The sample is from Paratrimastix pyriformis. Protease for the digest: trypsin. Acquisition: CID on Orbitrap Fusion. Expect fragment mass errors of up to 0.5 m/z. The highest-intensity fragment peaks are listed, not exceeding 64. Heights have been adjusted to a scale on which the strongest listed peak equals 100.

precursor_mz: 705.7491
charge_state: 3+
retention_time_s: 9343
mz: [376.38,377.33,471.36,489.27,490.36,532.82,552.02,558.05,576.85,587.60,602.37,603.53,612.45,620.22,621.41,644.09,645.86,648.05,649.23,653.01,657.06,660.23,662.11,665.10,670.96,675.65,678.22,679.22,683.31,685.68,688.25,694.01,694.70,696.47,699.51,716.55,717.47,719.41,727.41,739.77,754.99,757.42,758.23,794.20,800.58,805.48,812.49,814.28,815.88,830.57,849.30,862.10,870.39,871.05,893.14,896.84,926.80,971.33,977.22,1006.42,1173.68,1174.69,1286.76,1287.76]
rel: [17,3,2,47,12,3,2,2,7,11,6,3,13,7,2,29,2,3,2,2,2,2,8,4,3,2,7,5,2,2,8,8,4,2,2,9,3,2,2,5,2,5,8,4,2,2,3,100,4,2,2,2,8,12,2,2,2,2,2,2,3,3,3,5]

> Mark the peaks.
y1 (376.38); y2 (489.27); y3 (602.37); y4 (716.55); y10 2+ (670.96); b3 (678.22); b7 2+ (552.02); b8 (1173.68); b8 2+ (587.60); b9 (1286.76); b9 2+ (644.09); b12 2+ (814.28); b13 2+ (870.39); y2-H2O (471.36); y5-NH3 (812.49); y1 M+1 (377.33); y2 M+1 (490.36); y3 M+1 (603.53); y4 M+1 (717.47); b8 M+1 (1174.69)

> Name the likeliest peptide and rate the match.
(ac)-MFK(tmt)PDDPALINILK(tmt) [99%]

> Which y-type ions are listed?
y1, y2, y3, y4 and y10.

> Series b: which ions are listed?
b3, b7, b8, b9, b12 and b13.

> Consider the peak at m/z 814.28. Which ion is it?
The m/z 814.28 peak is b12 2+, meaning the first 12 residues (MFKPDDPALINI), charge 2+.

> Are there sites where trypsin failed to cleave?
None.